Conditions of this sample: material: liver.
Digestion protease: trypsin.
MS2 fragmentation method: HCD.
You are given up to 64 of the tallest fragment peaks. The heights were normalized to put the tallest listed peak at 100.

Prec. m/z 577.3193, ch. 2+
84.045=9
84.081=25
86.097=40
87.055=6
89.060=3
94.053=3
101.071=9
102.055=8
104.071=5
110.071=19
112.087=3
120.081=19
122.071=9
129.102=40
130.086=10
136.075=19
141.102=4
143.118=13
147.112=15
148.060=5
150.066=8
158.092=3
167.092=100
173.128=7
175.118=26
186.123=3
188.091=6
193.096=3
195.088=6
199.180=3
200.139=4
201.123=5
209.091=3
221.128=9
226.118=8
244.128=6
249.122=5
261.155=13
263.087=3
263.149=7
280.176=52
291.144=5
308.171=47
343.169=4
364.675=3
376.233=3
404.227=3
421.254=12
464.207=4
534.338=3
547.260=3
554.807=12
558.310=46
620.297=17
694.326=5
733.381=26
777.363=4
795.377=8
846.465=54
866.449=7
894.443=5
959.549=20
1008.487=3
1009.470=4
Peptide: H(+57.02)LIIGVSSDR
Probability correct: 55%
Alternative assignments: (+57.02)-HLIIGVSSDR (30%)
Same sequence; the site is what is uncertain.
Peak labels, taking the likeliest candidate: 175.118 = y1, 464.207 = y4, 620.297 = y6, 733.381 = y7, 846.465 = y8, 959.549 = y9, 308.171 = b2, 421.254 = b3, 534.338 = b4, 158.092 = y1-NH3, 167.092 = a1, 280.176 = a2, 226.118 = internal-GVS-H2O, 244.128 = internal-GVS, 86.097 = imm(L/I), 110.071 = imm(H), 112.087 = imm(R-NH3)